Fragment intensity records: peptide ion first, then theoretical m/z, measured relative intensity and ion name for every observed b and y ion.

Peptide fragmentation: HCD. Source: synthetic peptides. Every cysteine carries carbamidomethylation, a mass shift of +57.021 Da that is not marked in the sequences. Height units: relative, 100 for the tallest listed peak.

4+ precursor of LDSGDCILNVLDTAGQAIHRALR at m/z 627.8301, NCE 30
175.119 4 y1
229.118 14 b2
398.567 3 y11(3+)
474.604 4 y13(3+)
511.304 24 y9(2+)
546.823 18 y10(2+)
597.347 39 y11(2+)
648.229 8 b6
654.860 100 y12(2+)
711.402 89 y13(2+)
760.936 12 y14(2+)
761.313 11 b7
817.958 29 y15(2+)
874.500 16 y16(2+)
988.440 13 b9
1087.509 6 b10

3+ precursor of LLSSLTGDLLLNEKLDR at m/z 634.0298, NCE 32
175.119 56 y1
227.175 91 b2
290.146 8 y2
314.207 9 b3
444.251 6 y7(2+)
500.793 5 y8(2+)
531.325 6 y4
557.335 14 y9(2+)
614.848 6 y10(2+)
643.359 40 y11(2+)
660.367 13 y5
672.393 8 b7
693.883 55 y12(2+)
750.425 25 y13(2+)
774.410 32 y6
793.941 23 y14(2+)
837.457 100 y15(2+)
887.495 33 y7
1000.579 17 y8
1113.663 11 y9
1285.711 15 y11

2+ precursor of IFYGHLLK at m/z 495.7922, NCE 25
147.113 5 y1
260.197 3 y2
261.160 30 b2
365.716 6 y6(2+)
373.281 2 y3
424.223 1 b3
439.250 16 y7(2+)
481.245 1 b4
510.340 3 y4
567.361 17 y5
618.303 3 b5
730.425 100 y6
844.472 4 b7
877.493 41 y7

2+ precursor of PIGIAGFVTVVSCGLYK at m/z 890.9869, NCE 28
147.113 28 y1
211.144 64 b2
268.166 85 b3
381.250 72 b4
452.287 51 b5
656.377 28 b7
727.344 51 y6
755.445 43 b8
826.413 30 y7
1026.529 99 y9
1125.597 62 y10
1329.687 80 y12
1400.724 100 y13
1570.830 37 y15